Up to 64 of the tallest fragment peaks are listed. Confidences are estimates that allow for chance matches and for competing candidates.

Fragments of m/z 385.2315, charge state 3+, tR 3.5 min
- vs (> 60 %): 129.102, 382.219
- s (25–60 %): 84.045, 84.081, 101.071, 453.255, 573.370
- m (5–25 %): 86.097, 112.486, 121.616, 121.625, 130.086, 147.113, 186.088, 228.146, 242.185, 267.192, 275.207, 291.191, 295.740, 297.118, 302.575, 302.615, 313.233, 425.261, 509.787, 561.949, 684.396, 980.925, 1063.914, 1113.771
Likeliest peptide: RAPGAQGQLKK (99%)
Molecular formula: C49H88N18O14 | Precursor mass error: -0.1 ppm | Matched intensity: 70% | Source protein: linoleate 8R-lipoxygenase (ASPBRDRAFT_127895, A0A1L9UH05) | Location: 1032-1042 | Taxon: Aspergillus brasiliensis | Order not fixed by the main ion series: R1-A2, P3-G4, G7-L9
Peak identities: {"immonium Q-NH3": 84.045, "immonium K-NH3": 84.081, "immonium L/I": 86.097, "immonium Q": 101.071, "y1-H2O+": 129.102, "y1-NH3+": 130.086, "y1+": 147.113, "b2+": 228.146, "y2+": 275.207, "b4+": 382.219, "a5+": 425.261, "b5+": 453.255, "y5+": 573.370, "y6-NH3+": 684.396}

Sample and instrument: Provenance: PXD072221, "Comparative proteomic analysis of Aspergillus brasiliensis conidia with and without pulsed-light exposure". Sampled organism(s): Aspergillus brasiliensis CBS 101740. Sample conditions: strain: CBS 101740; material: conidia; treatment: untreated control; dose: 0 J/cm2. The peptides come from proteins digested with trypsin. Instrument used: Q Exactive HF.